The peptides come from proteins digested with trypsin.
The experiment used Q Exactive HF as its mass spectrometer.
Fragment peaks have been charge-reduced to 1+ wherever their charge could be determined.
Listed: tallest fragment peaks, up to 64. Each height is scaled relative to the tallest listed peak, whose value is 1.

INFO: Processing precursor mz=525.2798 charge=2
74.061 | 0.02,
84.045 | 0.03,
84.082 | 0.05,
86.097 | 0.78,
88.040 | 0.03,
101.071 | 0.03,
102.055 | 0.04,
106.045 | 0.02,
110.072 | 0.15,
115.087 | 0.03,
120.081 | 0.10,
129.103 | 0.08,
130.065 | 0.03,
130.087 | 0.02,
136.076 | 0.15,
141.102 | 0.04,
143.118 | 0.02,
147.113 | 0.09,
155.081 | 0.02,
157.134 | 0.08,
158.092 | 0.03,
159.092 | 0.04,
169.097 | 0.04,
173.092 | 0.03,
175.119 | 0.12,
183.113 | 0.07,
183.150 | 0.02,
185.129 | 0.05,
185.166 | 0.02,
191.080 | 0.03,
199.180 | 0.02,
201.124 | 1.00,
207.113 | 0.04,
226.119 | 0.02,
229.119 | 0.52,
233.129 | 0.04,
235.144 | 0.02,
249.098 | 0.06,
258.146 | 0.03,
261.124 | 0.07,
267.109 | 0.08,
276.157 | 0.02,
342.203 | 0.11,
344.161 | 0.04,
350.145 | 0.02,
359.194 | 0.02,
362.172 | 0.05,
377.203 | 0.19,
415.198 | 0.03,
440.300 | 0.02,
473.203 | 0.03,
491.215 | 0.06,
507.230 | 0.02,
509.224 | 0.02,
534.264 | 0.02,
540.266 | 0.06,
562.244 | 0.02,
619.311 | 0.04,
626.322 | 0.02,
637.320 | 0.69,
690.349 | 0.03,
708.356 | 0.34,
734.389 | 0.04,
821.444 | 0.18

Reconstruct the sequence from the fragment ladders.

For the precursor at m/z 525.2798 in charge state 2+, the neutral mass is 1048.545 Da.

The y ions, taken from the C-terminus, build up from water plus a proton (19.018):
y1 147.113: +128.095 = K
y2 276.157: +129.044 = E
y3 377.203: +101.046 = T
y4 540.266: +163.063 = Y
y5 637.320: +97.054 = P
y6 708.356: +71.036 = A
y7 821.444: +113.088 = L/I
Step from the final y ion to the whole peptide (MH+): 228.11 = maybe D + L/I, or E + V, or M + P; order not shown

b series, read from the N-terminus, beginning at a proton (1.007):
b2 229.119: +228.112 = maybe D + L/I, or E + V, or M + P; order not shown
b3 342.203: +113.084 = L/I

Partial sequence: <gap 228.112>LAPYTEK. I and L are not distinguished.

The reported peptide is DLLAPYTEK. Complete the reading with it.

- DL: calculated 228.111, observed 228.112
Total: 1048.544 Da calculated, 1048.545 Da from the precursor.

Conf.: very high, 99%
Matched peaks: T immonium = 74.061, E-H2O immonium = 84.045, K-NH3 immonium = 84.082, L/I immonium = 86.097, a1 = 88.040, E immonium = 102.055, y1-H2O = 129.103, y1-NH3 = 130.087, Y immonium = 136.076, internal-AP-CO = 141.102, y1 = 147.113, internal-LA-CO = 157.134, internal-AP = 169.097, internal-LA = 185.129, a2 = 201.124, b2 = 229.119, internal-PY-CO = 233.129, y2-H2O = 258.146, internal-PY = 261.124, y2 = 276.157, b3 = 342.203, internal-PYT-H2O = 344.161, y3-H2O = 359.194, internal-PYT = 362.172, y3 = 377.203, internal-PYTE = 491.215, y4 = 540.266, y5-H2O = 619.311, y5 = 637.320, y6-H2O = 690.349, y6 = 708.356, y7 = 821.444